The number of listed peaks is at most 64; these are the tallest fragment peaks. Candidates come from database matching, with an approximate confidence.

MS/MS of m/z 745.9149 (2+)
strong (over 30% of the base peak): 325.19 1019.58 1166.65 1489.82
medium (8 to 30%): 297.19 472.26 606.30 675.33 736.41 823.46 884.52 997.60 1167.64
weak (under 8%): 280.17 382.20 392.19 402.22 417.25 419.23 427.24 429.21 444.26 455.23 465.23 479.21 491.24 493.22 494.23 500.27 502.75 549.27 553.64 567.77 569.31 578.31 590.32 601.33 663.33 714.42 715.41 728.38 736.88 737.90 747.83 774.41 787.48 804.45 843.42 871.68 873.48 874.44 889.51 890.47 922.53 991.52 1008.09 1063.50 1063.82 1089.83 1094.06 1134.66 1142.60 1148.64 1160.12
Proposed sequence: (+26.02)-QGIFPVSYVEVVK (tentative)
Measured neutral mass: 1489.815 Da
Fragment assignments: 297.19 [a3]; 325.19 [b3]; 392.19 [int(YVE)]; 444.26 [a4]; 455.23 [b4-NH3]; 472.26 [b4]; 479.21 [int(SYVE)]; 569.31 [b5]; 823.46 [y7]; 922.53 [y8]; 1019.58 [y9]; 1148.64 [y10-H2O]; 1166.65 [y10]

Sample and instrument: Sample species: Homo sapiens. The protease here was trypsin. Spectra from timsTOF Pro. Multiply charged fragments may be listed at their singly charged m/z, since the data were charge-deconvoluted.